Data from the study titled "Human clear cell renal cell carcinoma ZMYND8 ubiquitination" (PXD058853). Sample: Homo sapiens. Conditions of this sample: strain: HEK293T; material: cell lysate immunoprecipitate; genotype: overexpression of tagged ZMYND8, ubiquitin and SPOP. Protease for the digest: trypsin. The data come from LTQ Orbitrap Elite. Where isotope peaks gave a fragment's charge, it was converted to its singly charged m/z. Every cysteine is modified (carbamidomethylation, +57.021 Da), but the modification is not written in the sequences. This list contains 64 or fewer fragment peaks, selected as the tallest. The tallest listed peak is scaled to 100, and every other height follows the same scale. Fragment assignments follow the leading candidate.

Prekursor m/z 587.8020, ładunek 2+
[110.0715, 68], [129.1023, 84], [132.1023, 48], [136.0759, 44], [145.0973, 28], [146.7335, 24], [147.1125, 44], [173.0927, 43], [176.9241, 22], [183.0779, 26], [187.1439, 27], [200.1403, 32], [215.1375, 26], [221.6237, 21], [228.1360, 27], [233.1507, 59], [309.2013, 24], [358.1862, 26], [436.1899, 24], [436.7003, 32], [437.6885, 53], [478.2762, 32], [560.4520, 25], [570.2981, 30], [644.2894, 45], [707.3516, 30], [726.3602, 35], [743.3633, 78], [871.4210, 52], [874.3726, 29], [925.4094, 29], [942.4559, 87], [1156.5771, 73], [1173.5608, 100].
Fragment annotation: [(132.1023, "y1"), (233.1507, "y2"), (644.2894, "b5"), (743.3633, "b6"), (871.4210, "b7"), (942.4559, "b8"), (215.1375, "y2-H2O")]
Candidate peptides:
  KEEQEVQATL (0.99)
Formula: C49H83N13O20; Calculated monoisotopic mass: 1173.5877 Da; Precursor mass error: +1.5 ppm; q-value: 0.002; Protein's organism: Homo sapiens; Neutral mass: 1173.589 Da; Termini: one end was not made by the enzyme